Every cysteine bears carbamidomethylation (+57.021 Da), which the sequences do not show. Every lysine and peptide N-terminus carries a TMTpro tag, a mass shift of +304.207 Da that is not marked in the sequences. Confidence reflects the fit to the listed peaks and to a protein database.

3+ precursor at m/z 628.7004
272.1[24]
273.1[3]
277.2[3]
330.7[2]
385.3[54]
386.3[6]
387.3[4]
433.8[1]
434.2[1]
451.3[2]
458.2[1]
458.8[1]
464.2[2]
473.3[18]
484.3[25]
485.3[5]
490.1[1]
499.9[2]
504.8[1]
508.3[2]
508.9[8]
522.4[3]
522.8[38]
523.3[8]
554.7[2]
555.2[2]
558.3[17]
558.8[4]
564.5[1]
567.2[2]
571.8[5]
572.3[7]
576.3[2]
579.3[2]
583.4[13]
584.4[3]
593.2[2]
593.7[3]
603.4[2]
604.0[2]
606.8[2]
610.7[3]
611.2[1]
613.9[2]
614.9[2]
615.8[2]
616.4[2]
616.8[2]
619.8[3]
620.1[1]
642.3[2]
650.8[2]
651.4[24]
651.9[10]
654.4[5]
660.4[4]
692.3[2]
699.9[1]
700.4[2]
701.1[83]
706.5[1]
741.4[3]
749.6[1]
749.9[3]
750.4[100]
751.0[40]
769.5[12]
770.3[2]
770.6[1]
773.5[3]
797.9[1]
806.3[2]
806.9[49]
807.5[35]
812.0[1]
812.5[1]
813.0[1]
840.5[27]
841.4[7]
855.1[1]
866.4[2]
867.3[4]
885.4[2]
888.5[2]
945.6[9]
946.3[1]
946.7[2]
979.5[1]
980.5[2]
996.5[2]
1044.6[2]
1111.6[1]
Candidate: ALNGLDGVADAVVLPR
Confidence: 99%
Runners-up: n/a
Modifications: only the fixed ones
Formula: C77[13C]7H143N21[15N]2O25
Monoisotopic mass: 1883.0801 Da
Matched intensity: 70%
From protein: Carrier domain-containing protein (KY5_2298c, A0A291Q723)
Taxon: Streptomyces formicae
Assignments:
  272.1 y2
  385.3 y3
  484.3 y4
  583.4 y5
  654.4 y6
  769.5 y7
  840.5 y8
  660.4 b4
  773.5 b5
  888.5 b6
  945.6 b7
  473.3 b7++
  1044.6 b8
  522.8 b8++
  558.3 b9++
  615.8 b10++
  651.4 b11++
  701.1 b12++
  750.4 b13++
  806.9 b14++
  741.4 b13-H2O++
  386.3 y3 M+1
  485.3 y4 M+1
  584.4 y5 M+1
  841.4 y8 M+1

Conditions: The sample derives from Streptomyces formicae. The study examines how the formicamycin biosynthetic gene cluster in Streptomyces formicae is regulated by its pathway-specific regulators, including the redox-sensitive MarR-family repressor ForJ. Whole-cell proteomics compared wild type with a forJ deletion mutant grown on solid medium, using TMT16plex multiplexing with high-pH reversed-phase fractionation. Recorded for this sample: material: whole-cell biomass; medium: SFM agar; time: 5 days growth. Digestion protease: trypsin. MS2 spectra: CID, acquired on Orbitrap Eclipse. Fragments were measured at unit resolution, so match them within 0.5 m/z.